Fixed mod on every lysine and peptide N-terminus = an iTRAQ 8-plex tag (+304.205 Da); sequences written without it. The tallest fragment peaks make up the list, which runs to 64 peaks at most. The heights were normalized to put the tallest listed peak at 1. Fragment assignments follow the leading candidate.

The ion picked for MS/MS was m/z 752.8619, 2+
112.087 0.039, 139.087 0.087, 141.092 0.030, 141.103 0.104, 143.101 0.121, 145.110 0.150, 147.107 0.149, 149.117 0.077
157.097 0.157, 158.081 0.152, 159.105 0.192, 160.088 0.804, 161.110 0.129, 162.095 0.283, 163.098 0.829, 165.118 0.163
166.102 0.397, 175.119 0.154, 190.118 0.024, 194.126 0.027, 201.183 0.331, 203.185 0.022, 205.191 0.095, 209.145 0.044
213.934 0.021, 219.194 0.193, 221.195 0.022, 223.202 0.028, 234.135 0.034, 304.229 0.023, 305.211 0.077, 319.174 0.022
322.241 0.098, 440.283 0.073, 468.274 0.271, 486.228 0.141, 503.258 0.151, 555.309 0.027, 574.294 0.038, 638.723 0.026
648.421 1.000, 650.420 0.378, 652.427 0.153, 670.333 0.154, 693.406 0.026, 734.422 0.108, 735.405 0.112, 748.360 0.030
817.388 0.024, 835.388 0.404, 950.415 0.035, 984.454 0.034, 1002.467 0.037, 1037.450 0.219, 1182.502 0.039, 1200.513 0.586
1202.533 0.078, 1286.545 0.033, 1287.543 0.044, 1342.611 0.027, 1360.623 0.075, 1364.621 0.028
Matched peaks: 835.388 -> y9 | 468.274 -> b1 | 1037.450 -> y11 | 670.333 -> b3 | 175.119 -> y1 | 503.258 -> y5 | 486.228 -> y5-NH3 | 305.211 -> tag ion | 440.283 -> a1 | 112.087 -> imm R-NH3 | 574.294 -> y6 | 1002.467 -> b7 | 950.415 -> y10 | 984.454 -> b7-H2O | 748.360 -> y8 | 555.309 -> b2 | 817.388 -> y9-H2O | 319.174 -> y3
Suggested sequence: YSDSSSAPSGSR
Confidence: high, 99%
Other contenders: n/a
Formula: C54[13C]7H97N18[15N]O25
Cleavages seen: 8 of 11

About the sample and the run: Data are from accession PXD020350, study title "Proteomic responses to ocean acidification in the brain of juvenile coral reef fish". This one is from Acanthochromis polyacanthus. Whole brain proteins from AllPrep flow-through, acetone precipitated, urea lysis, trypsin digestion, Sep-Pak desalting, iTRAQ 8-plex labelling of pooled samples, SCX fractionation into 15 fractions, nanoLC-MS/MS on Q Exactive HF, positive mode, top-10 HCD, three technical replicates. Protease used: trypsin. Acquisition was done on Q Exactive HF.